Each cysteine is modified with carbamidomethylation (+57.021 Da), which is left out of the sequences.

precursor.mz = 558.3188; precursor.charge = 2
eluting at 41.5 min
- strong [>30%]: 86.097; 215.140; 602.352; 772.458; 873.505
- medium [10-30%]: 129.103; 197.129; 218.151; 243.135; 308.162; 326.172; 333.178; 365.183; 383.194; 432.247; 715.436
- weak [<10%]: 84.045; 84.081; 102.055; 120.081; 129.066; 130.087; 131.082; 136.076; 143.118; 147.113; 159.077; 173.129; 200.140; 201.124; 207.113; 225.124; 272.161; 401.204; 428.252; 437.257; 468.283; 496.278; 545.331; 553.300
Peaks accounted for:
- y1, 147.113
- y2, 218.151
- y3, 333.178
- y4, 432.247
- y5, 545.331
- y6, 602.352
- y7, 715.436
- y8, 772.458
- y9, 873.505
- y9++, 437.257
- b2, 243.135
- b4, 401.204
- y1-H2O, 129.103
- y1-NH3, 130.087
- y2-H2O, 200.140
- y2-NH3, 201.124
- y9-H2O++, 428.252
- b2-H2O, 225.124
- b3-H2O, 326.172
- b4-H2O, 383.194
- b5-H2O, 496.278
- b6-H2O, 553.300
- a1, 102.055
- a2, 215.140
- TG-CO internal, 131.082
- TG internal, 159.077
- ITG internal, 272.161
- imm(E-H2O), 84.045
- imm(K-NH3), 84.081
- imm(L/I), 86.097
Suggested sequence: EITGLGLVDAK [99%]
Formula: C49H86N12O17
Calculated mass: 1114.6234 Da
Backbone bonds with an ion: 9 of 10
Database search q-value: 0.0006

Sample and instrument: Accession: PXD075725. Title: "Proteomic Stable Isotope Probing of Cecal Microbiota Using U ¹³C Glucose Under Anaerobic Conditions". Sample conditions: organism: mouse cecal microbiota; treatment: 100% U-13C glucose labelling; medium: deoxygenated M9 medium with 0.3 g/L sodium thioglycolate; setting: anaerobic incubation. Proteolytic enzyme: trypsin. Instrument: Orbitrap Fusion Lumos; fragmentation: HCD.